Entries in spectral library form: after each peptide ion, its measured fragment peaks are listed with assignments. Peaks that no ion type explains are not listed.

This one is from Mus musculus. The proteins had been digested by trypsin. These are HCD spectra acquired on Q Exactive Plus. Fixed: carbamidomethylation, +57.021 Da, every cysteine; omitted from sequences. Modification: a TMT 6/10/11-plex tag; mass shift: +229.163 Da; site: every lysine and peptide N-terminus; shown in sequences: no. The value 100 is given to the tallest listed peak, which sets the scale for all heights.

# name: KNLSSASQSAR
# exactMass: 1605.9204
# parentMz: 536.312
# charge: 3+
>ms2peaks
101.071:12 (immonium Q) | 112.087:14 (immonium R-NH3) | 158.092:31 (y1-NH3)
175.118:100 (y1) | 229.128:13 (y2-NH3) | 230.169:72 (cleaved tag)
294.216:27 (b1^2+) | 316.160:12 (y3-NH3) | 351.237:41 (b2^2+)
407.779:15 (b3^2+) | 451.295:31 (b4^2+) | 485.805:12 (b5-H2O^2+)
494.811:42 (b5^2+) | 530.639:28 (p-NH3^3+) | 548.274:13 (y5)
564.838:18 (b7-H2O^2+) | 573.845:41 (b7^2+) | 619.314:13 (y6)
637.875:26 (b8^2+) | 672.384:13 (b9-H2O^2+) | 672.884:16 (b9-NH3^2+)
681.390:18 (b9^2+) | 706.345:26 (y7) | 793.375:34 (y8)
1020.502:25 (y10)
Certainty: firm

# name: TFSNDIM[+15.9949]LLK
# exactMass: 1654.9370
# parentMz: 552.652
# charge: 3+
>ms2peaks
120.081:4 (immonium F) | 230.077:3 (internal-ND) | 230.169:21 (cleaved tag)
233.131:12 (internal-IM[+15.9949]-CO) | 261.126:5 (internal-IM[+15.9949]) | 303.222:3 (a1)
317.109:2 (internal-SND) | 331.217:12 (b1) | 343.243:4 (y4-CH4SO^2+)
359.248:2 (y1-NH3) | 374.211:2 (internal-IM[+15.9949]L) | 375.242:2 (y4^2+)
376.274:62 (y1) | 450.291:2 (a2) | 478.285:19 (b2)
489.358:49 (y2) | 531.320:3 (p-CH4SO^3+) | 547.306:5 (b3-H2O)
565.317:9 (b3) | 602.442:28 (y3) | 651.365:2 (a4)
679.359:13 (b4) | 685.478:24 (y4-CH4SO) | 749.476:8 (y4)
776.376:4 (b5-H2O) | 777.362:3 (b5-NH3) | 794.385:100 (b5)
879.475:1 (a6) | 890.445:2 (b6-NH3) | 907.468:11 (b6)
990.503:2 (b7-CH4SO) | 1054.501:3 (b7)
Certainty: firm

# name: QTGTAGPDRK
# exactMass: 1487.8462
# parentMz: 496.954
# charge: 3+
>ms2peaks
230.169:100 (cleaved tag) | 266.691:49 (y2^2+) | 330.232:10 (a1)
358.227:26 (b1) | 364.216:18 (y4-NH3^2+) | 376.273:25 (y1)
392.727:19 (y5-NH3^2+) | 401.241:7 (y5^2+) | 436.760:4 (y6^2+)
459.275:9 (b2) | 490.952:2 (p-H2O^3+) | 491.281:10 (p-NH3^3+)
515.349:6 (y2-NH3) | 515.794:8 (y8^2+) | 516.297:16 (b3)
532.375:7 (y2) | 589.348:6 (a4) | 599.331:5 (b4-H2O)
617.343:22 (b4) | 630.376:5 (y3-NH3) | 688.381:12 (b5)
727.425:6 (y4-NH3) | 745.401:15 (b6) | 784.447:6 (y5-NH3)
957.478:10 (b8)
Certainty: firm